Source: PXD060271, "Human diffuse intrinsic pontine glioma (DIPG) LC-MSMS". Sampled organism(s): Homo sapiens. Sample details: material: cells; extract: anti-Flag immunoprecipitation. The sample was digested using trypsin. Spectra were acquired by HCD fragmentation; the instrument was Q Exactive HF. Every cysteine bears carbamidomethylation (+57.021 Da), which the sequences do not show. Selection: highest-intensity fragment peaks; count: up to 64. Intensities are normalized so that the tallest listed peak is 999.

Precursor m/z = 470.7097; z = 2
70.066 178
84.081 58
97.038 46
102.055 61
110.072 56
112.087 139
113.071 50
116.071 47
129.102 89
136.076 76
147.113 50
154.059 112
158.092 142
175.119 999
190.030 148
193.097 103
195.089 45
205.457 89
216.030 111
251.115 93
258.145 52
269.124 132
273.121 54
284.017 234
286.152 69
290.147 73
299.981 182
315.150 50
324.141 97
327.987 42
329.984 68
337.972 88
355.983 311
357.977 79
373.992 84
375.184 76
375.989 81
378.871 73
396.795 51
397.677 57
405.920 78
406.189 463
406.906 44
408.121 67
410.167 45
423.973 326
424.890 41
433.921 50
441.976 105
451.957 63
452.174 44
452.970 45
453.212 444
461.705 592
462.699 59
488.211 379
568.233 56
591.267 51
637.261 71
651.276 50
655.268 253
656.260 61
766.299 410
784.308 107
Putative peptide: ERSDYDR
Estimated confidence: 99%
Also possible: none in contention
Elemental formula: C37H57N13O16 | Calculated monoisotopic mass: 939.4046 Da | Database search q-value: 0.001 | Protein match: Serrate RNA effector molecule homolog (SRRT, Q9BXP5) | Residues: 19-25 | Species: Homo sapiens | Order not shown by the fragments: none
Labelled peaks: 175.119 y1, 461.705 prec-H2O^2+, 406.189 y6^2+, 453.212 y3, 766.299 b6, 488.211 b4, 655.268 y5, 158.092 y1-NH3, 112.087 immonium R-NH3, 269.124 b2-NH3, 136.076 immonium Y, 290.147 y2, 637.261 y5-H2O, 286.152 b2, 102.055 a1, 397.677 y6-NH3^2+, 568.233 y4, 273.121 y2-NH3, 651.276 b5